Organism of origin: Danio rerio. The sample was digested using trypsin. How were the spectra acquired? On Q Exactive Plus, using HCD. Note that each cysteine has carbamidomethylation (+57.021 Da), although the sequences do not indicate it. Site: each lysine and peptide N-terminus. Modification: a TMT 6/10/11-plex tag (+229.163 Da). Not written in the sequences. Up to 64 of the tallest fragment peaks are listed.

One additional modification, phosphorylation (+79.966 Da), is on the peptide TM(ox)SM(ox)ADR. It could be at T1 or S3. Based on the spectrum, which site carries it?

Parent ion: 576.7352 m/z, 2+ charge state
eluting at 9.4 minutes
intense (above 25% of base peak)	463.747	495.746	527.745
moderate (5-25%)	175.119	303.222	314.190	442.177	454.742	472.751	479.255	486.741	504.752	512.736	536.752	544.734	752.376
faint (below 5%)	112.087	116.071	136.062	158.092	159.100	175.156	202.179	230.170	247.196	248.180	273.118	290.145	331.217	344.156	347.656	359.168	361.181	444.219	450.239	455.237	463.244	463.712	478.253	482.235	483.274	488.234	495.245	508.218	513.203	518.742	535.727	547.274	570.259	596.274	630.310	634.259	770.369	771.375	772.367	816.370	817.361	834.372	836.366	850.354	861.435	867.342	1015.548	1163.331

Fits S3, not T1: b1+ at 331.217 and b2+ at 478.253. The modification resides on S3; written in full, TM(ox)S(ph)M(ox)ADR.

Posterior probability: 0.99
Ions assigned:
y1+	175.12
y2+	290.15
y3+	361.18
y4+	508.22
b1+	331.22
b2+	478.25
y1-NH3+	158.09
y2-NH3+	273.12
y3-NH3+	344.16
y4-CH4SO+	444.22
b3-H3PO4+	547.27
a1+	303.22
prec-H3PO4++	527.75
prec-CH4SO++	544.73
immonium R-NH3	112.09
tag ion	230.17